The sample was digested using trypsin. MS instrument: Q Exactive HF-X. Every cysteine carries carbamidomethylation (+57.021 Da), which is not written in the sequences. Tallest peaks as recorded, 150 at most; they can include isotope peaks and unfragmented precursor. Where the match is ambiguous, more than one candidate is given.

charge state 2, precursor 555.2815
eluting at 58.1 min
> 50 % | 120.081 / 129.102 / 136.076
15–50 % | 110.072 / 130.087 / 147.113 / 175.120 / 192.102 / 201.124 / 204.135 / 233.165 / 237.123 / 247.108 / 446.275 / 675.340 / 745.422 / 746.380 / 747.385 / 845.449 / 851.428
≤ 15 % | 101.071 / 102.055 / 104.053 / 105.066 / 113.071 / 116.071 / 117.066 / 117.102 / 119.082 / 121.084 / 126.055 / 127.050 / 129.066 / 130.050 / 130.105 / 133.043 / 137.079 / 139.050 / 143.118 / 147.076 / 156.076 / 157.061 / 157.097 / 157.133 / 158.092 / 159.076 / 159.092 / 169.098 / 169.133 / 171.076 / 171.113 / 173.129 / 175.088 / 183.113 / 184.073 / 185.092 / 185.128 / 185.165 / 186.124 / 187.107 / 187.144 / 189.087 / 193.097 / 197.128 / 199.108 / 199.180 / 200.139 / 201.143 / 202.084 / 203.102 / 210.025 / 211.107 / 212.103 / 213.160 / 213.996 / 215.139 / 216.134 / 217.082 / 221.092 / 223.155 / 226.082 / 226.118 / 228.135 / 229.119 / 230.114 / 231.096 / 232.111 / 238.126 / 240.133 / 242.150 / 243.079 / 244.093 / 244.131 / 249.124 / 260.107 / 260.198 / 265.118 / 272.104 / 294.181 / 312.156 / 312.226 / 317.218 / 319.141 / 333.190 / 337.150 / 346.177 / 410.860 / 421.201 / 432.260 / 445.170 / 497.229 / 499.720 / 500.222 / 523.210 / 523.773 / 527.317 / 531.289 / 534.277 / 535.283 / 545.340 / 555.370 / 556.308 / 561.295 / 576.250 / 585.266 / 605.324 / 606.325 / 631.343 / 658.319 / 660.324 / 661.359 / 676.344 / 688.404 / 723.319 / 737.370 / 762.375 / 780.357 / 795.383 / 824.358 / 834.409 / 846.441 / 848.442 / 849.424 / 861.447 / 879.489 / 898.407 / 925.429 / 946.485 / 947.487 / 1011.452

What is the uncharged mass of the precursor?
1108.548 Da, i.e. (m/z − 1.00728) × 2.

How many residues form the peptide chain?
The peptide has 10 residues.

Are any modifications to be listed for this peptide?
No, none to report.

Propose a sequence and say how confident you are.
YTVANDLSAR
Reliability: secure

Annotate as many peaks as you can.
- 136.08: Imm-Y
- 137.08: Imm-Y M+1
- 158.09: y(1)-NH3
- 175.12: y(1)
- 237.12: a(2)
- 238.13: a(2) M+1
- 247.11: b(2)-H2O
- 265.12: b(2)
- 333.19: y(3)
- 346.18: b(3)-H2O
- 446.28: y(4)
- 561.30: y(5)
- 658.32: y(6)-NH3
- 675.34: y(6)
- 676.34: y(6) M+1
- 746.38: y(7)
- 747.39: y(7) M+1
- 845.45: y(8)
- 946.49: y(9)
- 947.49: y(9) M+1

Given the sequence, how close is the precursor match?
The deviation from the calculated m/z of 555.2829 is -2.6 ppm.

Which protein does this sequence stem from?
Fumarylacetoacetase-like C-terminal domain-containing protein (DPMN_010756, A0A9D4MZA8, Dreissena polymorpha), residues 157 to 166; it is shared, with other genes numbering 1.